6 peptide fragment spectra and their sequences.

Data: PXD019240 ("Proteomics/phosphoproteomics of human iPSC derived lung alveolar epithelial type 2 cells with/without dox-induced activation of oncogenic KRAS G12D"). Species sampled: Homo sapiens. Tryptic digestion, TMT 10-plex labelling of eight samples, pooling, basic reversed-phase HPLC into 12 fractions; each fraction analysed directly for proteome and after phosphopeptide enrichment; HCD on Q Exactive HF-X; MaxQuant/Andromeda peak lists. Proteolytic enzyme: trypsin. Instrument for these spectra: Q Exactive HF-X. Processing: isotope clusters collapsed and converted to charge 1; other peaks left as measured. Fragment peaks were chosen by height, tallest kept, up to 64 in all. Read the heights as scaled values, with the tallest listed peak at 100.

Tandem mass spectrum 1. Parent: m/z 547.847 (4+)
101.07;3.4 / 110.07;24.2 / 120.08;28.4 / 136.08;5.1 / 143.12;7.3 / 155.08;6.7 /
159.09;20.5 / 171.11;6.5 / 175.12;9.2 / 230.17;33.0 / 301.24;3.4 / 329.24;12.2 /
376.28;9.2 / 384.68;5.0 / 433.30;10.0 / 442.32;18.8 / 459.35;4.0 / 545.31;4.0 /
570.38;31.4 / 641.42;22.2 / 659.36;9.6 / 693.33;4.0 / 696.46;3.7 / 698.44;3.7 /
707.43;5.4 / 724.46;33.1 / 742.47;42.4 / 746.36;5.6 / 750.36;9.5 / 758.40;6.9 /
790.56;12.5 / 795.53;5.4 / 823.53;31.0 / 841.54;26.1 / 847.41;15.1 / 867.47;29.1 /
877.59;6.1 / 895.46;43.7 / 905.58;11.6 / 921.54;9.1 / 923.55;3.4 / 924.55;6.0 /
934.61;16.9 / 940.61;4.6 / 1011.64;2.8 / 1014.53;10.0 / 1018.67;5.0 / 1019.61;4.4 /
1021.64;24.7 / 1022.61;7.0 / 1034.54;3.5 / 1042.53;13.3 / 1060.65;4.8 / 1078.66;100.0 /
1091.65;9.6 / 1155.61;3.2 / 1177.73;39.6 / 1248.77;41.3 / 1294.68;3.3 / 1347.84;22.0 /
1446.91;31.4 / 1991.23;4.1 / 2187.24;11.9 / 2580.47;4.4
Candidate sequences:
1. (tmt)-VLQATVVAVGSGSK(tmt)GK(tmt), probability 99%
Fragment assignments:
101.07;3.4 immonium Q / 110.07;24.2 ? / 120.08;28.4 ? / 136.08;5.1 ? / 143.12;7.3 internal VA-CO / 155.08;6.7 ? /
159.09;20.5 ? / 171.11;6.5 internal VA / 175.12;9.2 ? / 230.17;33.0 cleaved tag / 301.24;3.4 a1 / 329.24;12.2 b1 /
376.28;9.2 y1 / 384.68;5.0 ? / 433.30;10.0 y2 / 442.32;18.8 b2 / 459.35;4.0 ? / 545.31;4.0 ? /
570.38;31.4 b3 / 641.42;22.2 b4 / 659.36;9.6 ? / 693.33;4.0 ? / 696.46;3.7 ? / 698.44;3.7 ? /
707.43;5.4 ? / 724.46;33.1 b5-H2O / 742.47;42.4 b5 / 746.36;5.6 ? / 750.36;9.5 ? / 758.40;6.9 ? /
790.56;12.5 y3 / 795.53;5.4 ? / 823.53;31.0 b6-H2O / 841.54;26.1 b6 / 847.41;15.1 ? / 867.47;29.1 ? /
877.59;6.1 y4 / 895.46;43.7 ? / 905.58;11.6 ? / 921.54;9.1 ? / 923.55;3.4 ? / 924.55;6.0 ? /
934.61;16.9 y5 / 940.61;4.6 b7 / 1011.64;2.8 b8 / 1014.53;10.0 ? / 1018.67;5.0 ? / 1019.61;4.4 ? /
1021.64;24.7 y6 / 1022.61;7.0 ? / 1034.54;3.5 ? / 1042.53;13.3 ? / 1060.65;4.8 y7-H2O / 1078.66;100.0 y7 /
1091.65;9.6 ? / 1155.61;3.2 ? / 1177.73;39.6 y8 / 1248.77;41.3 y9 / 1294.68;3.3 ? / 1347.84;22.0 y10 /
1446.91;31.4 y11 / 1991.23;4.1 ? / 2187.24;11.9 ? / 2580.47;4.4 ?

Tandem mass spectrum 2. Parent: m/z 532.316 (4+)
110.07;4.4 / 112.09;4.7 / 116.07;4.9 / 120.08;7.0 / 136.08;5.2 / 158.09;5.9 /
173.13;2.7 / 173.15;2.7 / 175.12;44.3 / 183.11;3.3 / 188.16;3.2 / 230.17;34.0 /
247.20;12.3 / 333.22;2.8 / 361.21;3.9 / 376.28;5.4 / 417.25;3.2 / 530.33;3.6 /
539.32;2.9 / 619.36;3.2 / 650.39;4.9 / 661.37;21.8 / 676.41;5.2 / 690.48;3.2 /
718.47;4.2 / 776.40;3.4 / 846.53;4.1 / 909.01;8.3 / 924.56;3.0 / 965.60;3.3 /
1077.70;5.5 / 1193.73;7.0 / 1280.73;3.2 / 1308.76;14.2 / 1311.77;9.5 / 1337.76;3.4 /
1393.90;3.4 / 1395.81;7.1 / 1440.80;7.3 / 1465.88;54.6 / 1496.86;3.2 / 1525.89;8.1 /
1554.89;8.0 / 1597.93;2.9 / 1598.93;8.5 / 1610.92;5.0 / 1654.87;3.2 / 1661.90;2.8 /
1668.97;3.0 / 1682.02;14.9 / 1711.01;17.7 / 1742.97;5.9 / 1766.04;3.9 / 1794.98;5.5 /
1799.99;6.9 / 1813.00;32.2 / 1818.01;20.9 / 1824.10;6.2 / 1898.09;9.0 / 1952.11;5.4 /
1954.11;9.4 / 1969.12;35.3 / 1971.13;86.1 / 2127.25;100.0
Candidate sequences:
1. (tmt)-MK(tmt)QFK(tmt)DMLLER, probability 99%
Fragment assignments:
110.07;4.4 ? / 112.09;4.7 immonium R-NH3 / 116.07;4.9 ? / 120.08;7.0 immonium F / 136.08;5.2 ? / 158.09;5.9 y1-NH3 /
173.13;2.7 ? / 173.15;2.7 ? / 175.12;44.3 y1 / 183.11;3.3 ? / 188.16;3.2 ? / 230.17;34.0 cleaved tag /
247.20;12.3 ? / 333.22;2.8 a1 / 361.21;3.9 b1 / 376.28;5.4 ? / 417.25;3.2 y3 / 530.33;3.6 y4 /
539.32;2.9 ? / 619.36;3.2 ? / 650.39;4.9 ? / 661.37;21.8 y5 / 676.41;5.2 ? / 690.48;3.2 a2 /
718.47;4.2 b2 / 776.40;3.4 y6 / 846.53;4.1 b3 / 909.01;8.3 ? / 924.56;3.0 ? / 965.60;3.3 ? /
1077.70;5.5 ? / 1193.73;7.0 ? / 1280.73;3.2 y8 / 1308.76;14.2 ? / 1311.77;9.5 ? / 1337.76;3.4 ? /
1393.90;3.4 ? / 1395.81;7.1 ? / 1440.80;7.3 ? / 1465.88;54.6 b6 / 1496.86;3.2 ? / 1525.89;8.1 ? /
1554.89;8.0 ? / 1597.93;2.9 ? / 1598.93;8.5 ? / 1610.92;5.0 ? / 1654.87;3.2 ? / 1661.90;2.8 ? /
1668.97;3.0 ? / 1682.02;14.9 ? / 1711.01;17.7 ? / 1742.97;5.9 ? / 1766.04;3.9 y10 / 1794.98;5.5 ? /
1799.99;6.9 ? / 1813.00;32.2 ? / 1818.01;20.9 ? / 1824.10;6.2 ? / 1898.09;9.0 ? / 1952.11;5.4 ? /
1954.11;9.4 ? / 1969.12;35.3 ? / 1971.13;86.1 ? / 2127.25;100.0 ?

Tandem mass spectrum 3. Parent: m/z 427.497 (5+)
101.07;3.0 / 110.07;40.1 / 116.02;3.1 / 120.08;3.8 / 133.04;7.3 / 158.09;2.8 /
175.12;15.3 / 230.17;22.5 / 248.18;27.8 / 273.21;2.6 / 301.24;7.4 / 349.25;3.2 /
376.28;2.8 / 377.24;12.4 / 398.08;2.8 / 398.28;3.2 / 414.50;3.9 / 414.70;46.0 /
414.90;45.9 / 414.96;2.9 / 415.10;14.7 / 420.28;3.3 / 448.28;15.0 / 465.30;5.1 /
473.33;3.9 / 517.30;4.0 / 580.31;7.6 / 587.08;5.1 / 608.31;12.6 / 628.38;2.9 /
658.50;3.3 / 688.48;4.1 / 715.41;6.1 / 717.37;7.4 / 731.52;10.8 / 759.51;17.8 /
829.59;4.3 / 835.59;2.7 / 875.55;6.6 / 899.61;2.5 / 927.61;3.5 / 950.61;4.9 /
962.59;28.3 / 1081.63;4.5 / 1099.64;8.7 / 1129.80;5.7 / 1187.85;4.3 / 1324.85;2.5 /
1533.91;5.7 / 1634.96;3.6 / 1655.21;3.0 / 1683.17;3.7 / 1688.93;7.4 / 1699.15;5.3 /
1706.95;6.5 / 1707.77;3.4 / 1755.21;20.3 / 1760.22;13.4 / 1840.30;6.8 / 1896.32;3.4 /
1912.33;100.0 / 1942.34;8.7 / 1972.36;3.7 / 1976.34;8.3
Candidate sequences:
1. (tmt)-VK(tmt)M(ox)LK(tmt)K(tmt)PK(tmt), probability 90%
Fragment assignments:
101.07;3.0 ? / 110.07;40.1 ? / 116.02;3.1 ? / 120.08;3.8 ? / 133.04;7.3 ? / 158.09;2.8 ? /
175.12;15.3 ? / 230.17;22.5 cleaved tag / 248.18;27.8 ? / 273.21;2.6 ? / 301.24;7.4 a1 / 349.25;3.2 ? /
376.28;2.8 y1 / 377.24;12.4 ? / 398.08;2.8 ? / 398.28;3.2 ? / 414.50;3.9 ? / 414.70;46.0 prec-CH4SO^5+ /
414.90;45.9 prec-CH4SO^5+ M+1 / 414.96;2.9 ? / 415.10;14.7 prec-CH4SO^5+ M+2 / 420.28;3.3 ? / 448.28;15.0 ? / 465.30;5.1 b4-NH3^2+ /
473.33;3.9 y2 / 517.30;4.0 ? / 580.31;7.6 ? / 587.08;5.1 ? / 608.31;12.6 ? / 628.38;2.9 ? /
658.50;3.3 a2 / 688.48;4.1 ? / 715.41;6.1 ? / 717.37;7.4 ? / 731.52;10.8 ? / 759.51;17.8 ? /
829.59;4.3 ? / 835.59;2.7 ? / 875.55;6.6 ? / 899.61;2.5 ? / 927.61;3.5 ? / 950.61;4.9 ? /
962.59;28.3 ? / 1081.63;4.5 ? / 1099.64;8.7 ? / 1129.80;5.7 ? / 1187.85;4.3 y4 / 1324.85;2.5 ? /
1533.91;5.7 ? / 1634.96;3.6 ? / 1655.21;3.0 ? / 1683.17;3.7 ? / 1688.93;7.4 ? / 1699.15;5.3 ? /
1706.95;6.5 ? / 1707.77;3.4 ? / 1755.21;20.3 ? / 1760.22;13.4 ? / 1840.30;6.8 ? / 1896.32;3.4 ? /
1912.33;100.0 ? / 1942.34;8.7 ? / 1972.36;3.7 ? / 1976.34;8.3 ?

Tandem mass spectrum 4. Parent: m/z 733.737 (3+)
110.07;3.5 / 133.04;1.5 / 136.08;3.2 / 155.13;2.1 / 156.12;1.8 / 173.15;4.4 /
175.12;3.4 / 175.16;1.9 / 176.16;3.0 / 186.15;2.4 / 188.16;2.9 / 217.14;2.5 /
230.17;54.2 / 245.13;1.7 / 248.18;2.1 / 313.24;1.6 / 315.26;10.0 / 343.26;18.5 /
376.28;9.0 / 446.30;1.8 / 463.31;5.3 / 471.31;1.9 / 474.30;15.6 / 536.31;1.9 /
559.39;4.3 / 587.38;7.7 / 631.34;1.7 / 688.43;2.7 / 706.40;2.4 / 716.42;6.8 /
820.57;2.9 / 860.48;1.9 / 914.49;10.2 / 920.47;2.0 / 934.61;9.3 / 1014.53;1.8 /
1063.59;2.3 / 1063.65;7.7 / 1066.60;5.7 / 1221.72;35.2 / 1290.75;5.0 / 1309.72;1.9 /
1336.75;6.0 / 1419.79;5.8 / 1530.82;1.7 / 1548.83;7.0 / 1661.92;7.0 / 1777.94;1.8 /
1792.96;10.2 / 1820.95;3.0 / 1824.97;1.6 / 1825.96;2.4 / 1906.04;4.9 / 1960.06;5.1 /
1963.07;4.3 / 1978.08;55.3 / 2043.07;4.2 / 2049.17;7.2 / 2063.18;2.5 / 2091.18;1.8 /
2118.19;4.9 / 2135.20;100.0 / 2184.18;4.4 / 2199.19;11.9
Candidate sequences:
1. (tmt)-LMIEM(ox)DGTENK(tmt)SK(tmt), probability 99%
Fragment assignments:
110.07;3.5 ? / 133.04;1.5 ? / 136.08;3.2 ? / 155.13;2.1 ? / 156.12;1.8 ? / 173.15;4.4 ? /
175.12;3.4 ? / 175.16;1.9 ? / 176.16;3.0 ? / 186.15;2.4 ? / 188.16;2.9 ? / 217.14;2.5 ? /
230.17;54.2 cleaved tag / 245.13;1.7 ? / 248.18;2.1 ? / 313.24;1.6 ? / 315.26;10.0 a1 / 343.26;18.5 b1 /
376.28;9.0 y1 / 446.30;1.8 a2 / 463.31;5.3 y2 / 471.31;1.9 ? / 474.30;15.6 b2 / 536.31;1.9 ? /
559.39;4.3 a3 / 587.38;7.7 b3 / 631.34;1.7 ? / 688.43;2.7 a4 / 706.40;2.4 ? / 716.42;6.8 b4 /
820.57;2.9 y3 / 860.48;1.9 ? / 914.49;10.2 b6-CH4SO / 920.47;2.0 y12-NH3^2+ / 934.61;9.3 y4 / 1014.53;1.8 ? /
1063.59;2.3 ? / 1063.65;7.7 y5 / 1066.60;5.7 ? / 1221.72;35.2 y7 / 1290.75;5.0 ? / 1309.72;1.9 ? /
1336.75;6.0 y8 / 1419.79;5.8 y9-CH4SO / 1530.82;1.7 ? / 1548.83;7.0 y10-CH4SO / 1661.92;7.0 y11-CH4SO / 1777.94;1.8 ? /
1792.96;10.2 y12-CH4SO / 1820.95;3.0 ? / 1824.97;1.6 ? / 1825.96;2.4 ? / 1906.04;4.9 ? / 1960.06;5.1 ? /
1963.07;4.3 ? / 1978.08;55.3 ? / 2043.07;4.2 ? / 2049.17;7.2 ? / 2063.18;2.5 ? / 2091.18;1.8 ? /
2118.19;4.9 ? / 2135.20;100.0 ? / 2184.18;4.4 ? / 2199.19;11.9 prec

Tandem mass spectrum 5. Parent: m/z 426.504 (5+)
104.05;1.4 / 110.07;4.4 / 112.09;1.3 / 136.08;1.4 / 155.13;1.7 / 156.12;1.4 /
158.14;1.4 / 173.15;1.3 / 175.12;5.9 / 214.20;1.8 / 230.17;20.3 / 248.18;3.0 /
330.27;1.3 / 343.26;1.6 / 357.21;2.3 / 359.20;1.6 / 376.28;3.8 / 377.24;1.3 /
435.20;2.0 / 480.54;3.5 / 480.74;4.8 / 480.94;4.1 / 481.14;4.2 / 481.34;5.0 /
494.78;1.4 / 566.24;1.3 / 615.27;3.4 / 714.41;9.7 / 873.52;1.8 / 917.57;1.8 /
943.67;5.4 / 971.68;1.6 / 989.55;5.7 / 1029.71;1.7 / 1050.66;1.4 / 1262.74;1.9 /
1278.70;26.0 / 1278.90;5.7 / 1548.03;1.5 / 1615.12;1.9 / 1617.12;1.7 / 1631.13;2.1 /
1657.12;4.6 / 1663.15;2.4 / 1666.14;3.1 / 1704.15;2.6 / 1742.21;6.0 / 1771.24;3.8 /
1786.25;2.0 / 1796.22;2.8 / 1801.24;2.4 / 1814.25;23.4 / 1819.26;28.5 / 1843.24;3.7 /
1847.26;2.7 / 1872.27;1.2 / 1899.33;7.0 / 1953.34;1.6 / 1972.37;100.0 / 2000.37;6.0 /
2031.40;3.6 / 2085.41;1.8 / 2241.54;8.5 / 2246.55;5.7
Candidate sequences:
1. (tmt)-IQK(tmt)K(tmt)PIK(tmt)K(tmt), probability 90%
Fragment assignments:
104.05;1.4 ? / 110.07;4.4 ? / 112.09;1.3 ? / 136.08;1.4 ? / 155.13;1.7 ? / 156.12;1.4 ? /
158.14;1.4 ? / 173.15;1.3 ? / 175.12;5.9 ? / 214.20;1.8 ? / 230.17;20.3 cleaved tag / 248.18;3.0 ? /
330.27;1.3 ? / 343.26;1.6 b1 / 357.21;2.3 ? / 359.20;1.6 ? / 376.28;3.8 y1 / 377.24;1.3 ? /
435.20;2.0 ? / 480.54;3.5 ? / 480.74;4.8 ? / 480.94;4.1 ? / 481.14;4.2 ? / 481.34;5.0 ? /
494.78;1.4 ? / 566.24;1.3 ? / 615.27;3.4 ? / 714.41;9.7 ? / 873.52;1.8 ? / 917.57;1.8 ? /
943.67;5.4 y4 / 971.68;1.6 ? / 989.55;5.7 ? / 1029.71;1.7 ? / 1050.66;1.4 ? / 1262.74;1.9 ? /
1278.70;26.0 ? / 1278.90;5.7 ? / 1548.03;1.5 ? / 1615.12;1.9 ? / 1617.12;1.7 ? / 1631.13;2.1 ? /
1657.12;4.6 ? / 1663.15;2.4 ? / 1666.14;3.1 ? / 1704.15;2.6 ? / 1742.21;6.0 ? / 1771.24;3.8 ? /
1786.25;2.0 y7 / 1796.22;2.8 ? / 1801.24;2.4 ? / 1814.25;23.4 ? / 1819.26;28.5 ? / 1843.24;3.7 ? /
1847.26;2.7 ? / 1872.27;1.2 ? / 1899.33;7.0 ? / 1953.34;1.6 ? / 1972.37;100.0 ? / 2000.37;6.0 ? /
2031.40;3.6 ? / 2085.41;1.8 ? / 2241.54;8.5 ? / 2246.55;5.7 ?

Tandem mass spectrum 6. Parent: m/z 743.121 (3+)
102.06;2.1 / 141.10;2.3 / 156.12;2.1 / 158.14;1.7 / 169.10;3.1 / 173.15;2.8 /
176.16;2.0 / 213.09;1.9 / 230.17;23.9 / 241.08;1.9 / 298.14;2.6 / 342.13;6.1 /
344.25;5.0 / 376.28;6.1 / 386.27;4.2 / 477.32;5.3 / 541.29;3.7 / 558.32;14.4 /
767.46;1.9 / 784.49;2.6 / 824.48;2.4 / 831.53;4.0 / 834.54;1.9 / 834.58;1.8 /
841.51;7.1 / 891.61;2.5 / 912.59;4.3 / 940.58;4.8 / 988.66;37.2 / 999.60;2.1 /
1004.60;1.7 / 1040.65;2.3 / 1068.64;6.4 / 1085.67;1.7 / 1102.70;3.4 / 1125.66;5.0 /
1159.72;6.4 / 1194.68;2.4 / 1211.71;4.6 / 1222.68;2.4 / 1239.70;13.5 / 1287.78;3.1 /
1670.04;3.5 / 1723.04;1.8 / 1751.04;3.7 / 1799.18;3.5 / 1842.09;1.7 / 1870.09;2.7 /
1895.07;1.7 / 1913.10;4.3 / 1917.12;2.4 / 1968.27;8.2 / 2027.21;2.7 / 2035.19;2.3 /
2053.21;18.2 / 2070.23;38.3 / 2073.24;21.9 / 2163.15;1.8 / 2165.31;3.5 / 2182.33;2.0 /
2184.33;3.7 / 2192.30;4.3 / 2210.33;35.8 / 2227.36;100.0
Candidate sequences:
1. (tmt)-RGDIIGVQGNPGK(tmt)TK(tmt), probability 99%
Fragment assignments:
102.06;2.1 ? / 141.10;2.3 ? / 156.12;2.1 ? / 158.14;1.7 ? / 169.10;3.1 ? / 173.15;2.8 ? /
176.16;2.0 ? / 213.09;1.9 ? / 230.17;23.9 cleaved tag / 241.08;1.9 ? / 298.14;2.6 ? / 342.13;6.1 ? /
344.25;5.0 ? / 376.28;6.1 y1 / 386.27;4.2 b1 / 477.32;5.3 y2 / 541.29;3.7 b3-NH3 / 558.32;14.4 b3 /
767.46;1.9 b5-NH3 / 784.49;2.6 b5 / 824.48;2.4 b6-NH3 / 831.53;4.0 ? / 834.54;1.9 ? / 834.58;1.8 y3 /
841.51;7.1 b6 / 891.61;2.5 y4 / 912.59;4.3 a7 / 940.58;4.8 b7 / 988.66;37.2 y5 / 999.60;2.1 ? /
1004.60;1.7 ? / 1040.65;2.3 a8 / 1068.64;6.4 b8 / 1085.67;1.7 y6-NH3 / 1102.70;3.4 y6 / 1125.66;5.0 b9 /
1159.72;6.4 y7 / 1194.68;2.4 ? / 1211.71;4.6 a10 / 1222.68;2.4 b10-NH3 / 1239.70;13.5 b10 / 1287.78;3.1 y8 /
1670.04;3.5 y12 / 1723.04;1.8 a13 / 1751.04;3.7 b13 / 1799.18;3.5 ? / 1842.09;1.7 y14 / 1870.09;2.7 ? /
1895.07;1.7 ? / 1913.10;4.3 ? / 1917.12;2.4 ? / 1968.27;8.2 ? / 2027.21;2.7 ? / 2035.19;2.3 ? /
2053.21;18.2 ? / 2070.23;38.3 ? / 2073.24;21.9 ? / 2163.15;1.8 ? / 2165.31;3.5 ? / 2182.33;2.0 ? /
2184.33;3.7 ? / 2192.30;4.3 ? / 2210.33;35.8 ? / 2227.36;100.0 prec